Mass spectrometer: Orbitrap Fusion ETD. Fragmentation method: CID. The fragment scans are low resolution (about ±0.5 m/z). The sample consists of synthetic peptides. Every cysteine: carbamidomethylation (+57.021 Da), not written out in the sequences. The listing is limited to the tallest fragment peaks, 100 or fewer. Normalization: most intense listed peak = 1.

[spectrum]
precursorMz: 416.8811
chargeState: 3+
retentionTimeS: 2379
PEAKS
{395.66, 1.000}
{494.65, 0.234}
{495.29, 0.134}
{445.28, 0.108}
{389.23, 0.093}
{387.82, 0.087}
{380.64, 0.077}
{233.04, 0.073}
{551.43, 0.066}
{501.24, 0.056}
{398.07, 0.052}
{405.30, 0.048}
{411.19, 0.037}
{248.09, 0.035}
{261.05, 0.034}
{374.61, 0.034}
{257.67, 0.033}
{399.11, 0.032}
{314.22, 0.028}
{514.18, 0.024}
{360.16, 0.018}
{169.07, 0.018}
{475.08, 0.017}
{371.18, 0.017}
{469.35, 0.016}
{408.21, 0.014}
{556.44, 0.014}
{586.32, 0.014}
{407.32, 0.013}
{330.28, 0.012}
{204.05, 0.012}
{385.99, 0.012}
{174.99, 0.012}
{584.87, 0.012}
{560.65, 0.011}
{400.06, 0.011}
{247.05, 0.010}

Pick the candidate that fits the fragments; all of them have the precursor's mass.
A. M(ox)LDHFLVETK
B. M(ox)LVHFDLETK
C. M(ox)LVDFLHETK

Answer: C (M(ox)LVDFLHETK).

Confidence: 99%
Peak identities:
m/z 248.09: y2
m/z 514.18: y4
m/z 257.67: y4 2+
m/z 314.22: y5 2+
m/z 387.82: y6 2+
m/z 445.28: y7 2+
m/z 494.65: y8 2+
m/z 551.43: y9 2+
m/z 261.05: b2
m/z 501.24: b8 2+
m/z 233.04: a2